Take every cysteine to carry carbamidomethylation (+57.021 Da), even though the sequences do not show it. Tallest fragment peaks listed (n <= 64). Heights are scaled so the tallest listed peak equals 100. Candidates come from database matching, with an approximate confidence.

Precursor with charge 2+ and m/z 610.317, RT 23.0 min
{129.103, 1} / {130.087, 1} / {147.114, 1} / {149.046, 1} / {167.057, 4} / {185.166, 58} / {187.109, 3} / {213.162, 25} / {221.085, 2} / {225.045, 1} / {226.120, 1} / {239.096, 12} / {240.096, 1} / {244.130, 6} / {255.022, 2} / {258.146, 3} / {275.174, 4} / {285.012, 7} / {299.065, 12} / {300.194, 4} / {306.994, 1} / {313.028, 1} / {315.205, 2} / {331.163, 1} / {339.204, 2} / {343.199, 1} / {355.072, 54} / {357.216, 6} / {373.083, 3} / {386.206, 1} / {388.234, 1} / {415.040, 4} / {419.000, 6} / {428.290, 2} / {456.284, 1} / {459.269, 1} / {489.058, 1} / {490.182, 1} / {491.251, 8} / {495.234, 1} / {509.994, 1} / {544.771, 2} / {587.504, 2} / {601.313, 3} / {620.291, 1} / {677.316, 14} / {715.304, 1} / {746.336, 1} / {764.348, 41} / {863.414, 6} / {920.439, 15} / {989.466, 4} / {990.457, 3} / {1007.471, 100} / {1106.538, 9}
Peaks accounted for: {"y1": 147.114, "y2": 275.174, "y4": 491.251, "y5": 620.291, "y6": 677.316, "y7": 764.348, "y8": 863.414, "y9": 920.439, "y10": 1007.471, "y11": 1106.538, "b2": 213.162, "b3": 300.194, "b4": 357.216, "b5": 456.284, "y1-H2O": 129.103, "y1-NH3": 130.087, "y2-NH3": 258.146, "y3-H2O": 386.206, "y7-H2O": 746.336, "y10-H2O": 989.466, "y10-H2O²⁺": 495.234, "y11-H2O²⁺": 544.771, "b4-H2O": 339.204, "a2": 185.166, "a5": 428.290, "prec-H2O²⁺": 601.313, "int VS": 187.109, "int VSG-H2O": 226.120, "int VSG": 244.130, "int SGVS": 331.163, "int VSGV": 343.199}
Potential peptides:
* IVSGVSGESEQK (confidence 99%)
PTMs: none
Molecular formula: C50H86N14O21
Theoretical neutral mass: 1218.6092 Da
Share of listed intensity explained: 72%
Observed mass: 1218.619 Da
Order taken from the database: S9-E10

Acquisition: Biological source: Homo sapiens. Acquired with HCD fragmentation.